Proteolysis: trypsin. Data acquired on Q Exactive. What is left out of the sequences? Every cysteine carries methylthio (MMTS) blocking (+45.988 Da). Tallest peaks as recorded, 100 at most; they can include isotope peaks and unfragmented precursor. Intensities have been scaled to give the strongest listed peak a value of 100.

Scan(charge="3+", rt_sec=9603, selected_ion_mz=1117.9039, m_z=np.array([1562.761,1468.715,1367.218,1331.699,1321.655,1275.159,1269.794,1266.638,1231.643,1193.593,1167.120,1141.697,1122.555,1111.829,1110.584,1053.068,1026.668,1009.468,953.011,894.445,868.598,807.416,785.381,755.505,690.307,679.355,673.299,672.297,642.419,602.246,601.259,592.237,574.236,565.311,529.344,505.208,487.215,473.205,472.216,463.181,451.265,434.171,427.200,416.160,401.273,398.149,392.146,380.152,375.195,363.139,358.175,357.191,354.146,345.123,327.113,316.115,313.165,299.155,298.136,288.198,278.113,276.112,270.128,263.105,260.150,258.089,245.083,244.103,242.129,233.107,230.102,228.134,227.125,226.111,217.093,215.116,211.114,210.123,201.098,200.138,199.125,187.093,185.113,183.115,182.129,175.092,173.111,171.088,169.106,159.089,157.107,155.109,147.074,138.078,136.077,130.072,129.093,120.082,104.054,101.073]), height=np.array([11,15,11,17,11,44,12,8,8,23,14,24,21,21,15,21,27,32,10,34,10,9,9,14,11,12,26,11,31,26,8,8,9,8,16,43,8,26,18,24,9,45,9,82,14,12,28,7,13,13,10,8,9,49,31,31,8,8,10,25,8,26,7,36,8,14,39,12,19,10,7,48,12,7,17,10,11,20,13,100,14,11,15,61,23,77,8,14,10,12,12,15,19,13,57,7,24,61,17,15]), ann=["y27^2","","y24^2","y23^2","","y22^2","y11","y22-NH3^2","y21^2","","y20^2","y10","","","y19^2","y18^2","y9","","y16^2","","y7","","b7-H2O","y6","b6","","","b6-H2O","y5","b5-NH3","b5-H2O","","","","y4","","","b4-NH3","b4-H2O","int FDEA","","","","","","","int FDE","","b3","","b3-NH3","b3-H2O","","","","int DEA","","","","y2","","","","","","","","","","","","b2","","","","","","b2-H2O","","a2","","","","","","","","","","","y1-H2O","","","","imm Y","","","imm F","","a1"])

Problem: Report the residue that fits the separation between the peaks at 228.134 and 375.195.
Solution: Gap: 147.061 | Match: phenylalanine (F) | Residue mass: 147.068

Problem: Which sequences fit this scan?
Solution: QVFDEAISELDSLNEDNYKDGTLILQLLR
P(correct): 99%

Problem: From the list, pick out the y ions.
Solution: y2, y4, y5, y6, y7, y9, y10, y11, y16, y18, y19, y20, y21, y22, y23, y24 and y27.